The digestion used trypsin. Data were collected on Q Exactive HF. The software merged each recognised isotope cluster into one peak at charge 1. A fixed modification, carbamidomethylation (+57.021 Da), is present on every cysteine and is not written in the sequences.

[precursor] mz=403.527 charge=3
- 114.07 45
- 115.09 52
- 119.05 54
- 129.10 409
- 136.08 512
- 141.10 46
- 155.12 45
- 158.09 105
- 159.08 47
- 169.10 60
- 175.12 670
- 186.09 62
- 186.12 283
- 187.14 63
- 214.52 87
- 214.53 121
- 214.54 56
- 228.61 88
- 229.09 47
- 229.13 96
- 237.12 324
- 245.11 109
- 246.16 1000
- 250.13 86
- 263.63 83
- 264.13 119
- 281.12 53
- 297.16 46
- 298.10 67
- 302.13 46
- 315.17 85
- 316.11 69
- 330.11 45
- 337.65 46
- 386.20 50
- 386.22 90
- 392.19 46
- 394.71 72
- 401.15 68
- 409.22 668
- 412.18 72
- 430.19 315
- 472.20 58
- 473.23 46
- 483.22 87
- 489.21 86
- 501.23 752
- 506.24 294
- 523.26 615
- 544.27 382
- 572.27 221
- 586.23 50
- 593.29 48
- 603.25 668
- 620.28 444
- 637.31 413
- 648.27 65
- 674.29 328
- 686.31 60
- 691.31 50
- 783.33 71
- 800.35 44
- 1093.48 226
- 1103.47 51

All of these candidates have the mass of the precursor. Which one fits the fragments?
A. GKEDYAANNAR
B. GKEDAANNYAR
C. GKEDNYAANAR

B = GKEDAANNYAR. Ion types: b and y; matched: 5 for A, 12 for B and 5 for C.

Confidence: confident
Peak labels: 136.08 = Imm-Y | 158.09 = y1-NH3 | 169.10 = b2-NH3 | 175.12 = y1 | 186.09 = int. AN | 186.12 = b2 | 229.09 = int. NN | 229.13 = y2-NH3 | 246.16 = y2 | 297.16 = b3-H2O | 298.10 = int. EDA-H2O | 315.17 = b3 | 316.11 = int. EDA | 392.19 = y3-NH3 | 409.22 = y3 | 412.18 = b4-H2O | 430.19 = b4 | 473.23 = a5 | 483.22 = b5-H2O | 501.23 = b5 | 506.24 = y4-NH3 | 523.26 = y4 | 544.27 = a6 | 572.27 = b6 | 620.28 = y5-NH3 | 637.31 = y5 | 686.31 = b7 | 691.31 = y6-NH3 | 783.33 = b8-NH3 | 800.35 = b8